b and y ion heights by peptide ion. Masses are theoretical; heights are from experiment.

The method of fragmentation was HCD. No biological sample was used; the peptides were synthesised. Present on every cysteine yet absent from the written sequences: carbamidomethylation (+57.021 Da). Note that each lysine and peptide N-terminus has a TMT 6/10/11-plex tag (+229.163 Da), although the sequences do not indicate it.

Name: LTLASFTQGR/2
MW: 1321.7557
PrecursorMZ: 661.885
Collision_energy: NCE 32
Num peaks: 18
175.119 25 y1
232.140 6 y2
343.254 62 b1
360.199 5 y3
444.302 35 b2
461.247 6 y4
557.386 27 b3
608.315 7 y5
628.423 36 b4
695.347 22 y6
715.455 36 b5
766.384 36 y7
862.524 22 b6
879.468 34 y8
963.571 23 b7
980.516 100 y9
1091.630 9 b8
1148.651 15 b9

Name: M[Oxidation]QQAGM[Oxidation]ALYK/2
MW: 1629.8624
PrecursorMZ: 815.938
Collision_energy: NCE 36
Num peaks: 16
376.276 100 y1
377.206 31 b1
505.264 13 b2
539.339 87 y2
633.323 26 b3
652.423 46 y3
704.360 14 b4
723.460 74 y4
761.381 4 b5
927.517 17 y6
979.454 4 b7
998.554 15 y7
1092.538 3 b8
1126.613 9 y8
1254.671 10 y9
1255.601 8 b9

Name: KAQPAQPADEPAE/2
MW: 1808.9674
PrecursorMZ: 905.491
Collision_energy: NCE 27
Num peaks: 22
219.098 6 y2
316.150 63 y3
445.193 7 y4
541.840 31 b6++
560.220 1 y5
587.428 4 b1
590.366 2 b7++
625.885 15 b8++
658.465 3 b2
683.398 66 b9++
728.310 44 y7
747.919 100 b10++
786.524 18 b3
796.446 8 b11++
831.964 19 b12++
856.368 3 y8
954.614 6 b5
1024.458 5 y10
1082.672 29 b6
1250.762 2 b8
1365.789 4 b9
1494.832 7 b10

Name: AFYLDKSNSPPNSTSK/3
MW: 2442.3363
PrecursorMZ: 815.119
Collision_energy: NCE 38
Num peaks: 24
301.207 100 b1
376.276 49 y1
431.745 6 y6++
448.276 79 b2
463.308 50 y2
480.272 9 y7++
564.355 25 y3
598.858 6 b6++
611.339 59 b3
642.374 8 b7++
651.387 34 y4
699.395 26 b8++
724.423 25 b4
742.911 14 b9++
765.430 24 y5
791.438 4 b10++
802.954 7 y11++
839.450 70 b5
862.483 55 y6
959.536 70 y7
1046.568 12 y8
1196.708 5 b6
1247.643 8 y10
1397.783 7 b8

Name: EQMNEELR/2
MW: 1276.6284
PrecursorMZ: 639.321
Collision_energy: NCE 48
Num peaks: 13
175.119 100 y1
288.203 70 y2
359.213 43 b1
417.246 10 y3
487.271 45 b2
546.288 3 y4
618.312 17 b3
660.331 2 y5
732.355 18 b4
791.372 3 y6
861.397 10 b5
919.430 4 y7
990.440 3 b6